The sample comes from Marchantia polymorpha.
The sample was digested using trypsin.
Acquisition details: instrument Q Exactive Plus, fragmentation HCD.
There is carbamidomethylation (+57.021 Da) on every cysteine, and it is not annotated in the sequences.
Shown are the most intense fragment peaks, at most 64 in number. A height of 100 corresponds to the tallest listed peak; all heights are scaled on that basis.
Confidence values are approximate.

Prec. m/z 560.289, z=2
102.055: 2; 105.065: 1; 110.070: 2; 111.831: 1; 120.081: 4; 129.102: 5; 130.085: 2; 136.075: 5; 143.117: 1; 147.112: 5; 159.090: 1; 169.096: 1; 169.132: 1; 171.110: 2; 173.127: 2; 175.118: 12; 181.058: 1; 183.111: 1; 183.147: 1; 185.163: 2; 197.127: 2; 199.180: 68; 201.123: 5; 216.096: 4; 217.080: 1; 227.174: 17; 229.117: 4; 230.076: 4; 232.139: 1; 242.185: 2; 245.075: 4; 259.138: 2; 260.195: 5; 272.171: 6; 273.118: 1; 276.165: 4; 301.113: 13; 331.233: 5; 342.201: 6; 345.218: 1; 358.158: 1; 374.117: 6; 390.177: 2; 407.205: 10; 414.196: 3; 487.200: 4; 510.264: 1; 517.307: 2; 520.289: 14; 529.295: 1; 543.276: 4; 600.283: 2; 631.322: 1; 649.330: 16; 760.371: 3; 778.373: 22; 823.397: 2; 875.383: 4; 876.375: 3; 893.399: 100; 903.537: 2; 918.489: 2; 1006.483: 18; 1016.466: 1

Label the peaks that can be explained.
- 175.118: y1
- 276.165: y2
- 407.205: y3
- 520.289: y4
- 649.330: y5
- 778.373: y6
- 893.399: y7
- 1006.483: y8
- 227.174: b2
- 342.201: b3
- 600.283: b5
- 259.138: y2-NH3
- 390.177: y3-NH3
- 631.322: y5-H2O
- 875.383: y7-H2O
- 876.375: y7-NH3
- 199.180: a2
- 201.123: int(LD-CO)
- 217.080: int(DE-CO)
- 229.117: int(LD)
- 245.075: int(DE)
- 358.158: int(LDE)
- 374.117: int(DEE)
- 487.200: int(LDEE)
- 102.055: immonium E

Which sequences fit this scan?
LLDEEIMTR
Reliability: secure, 99%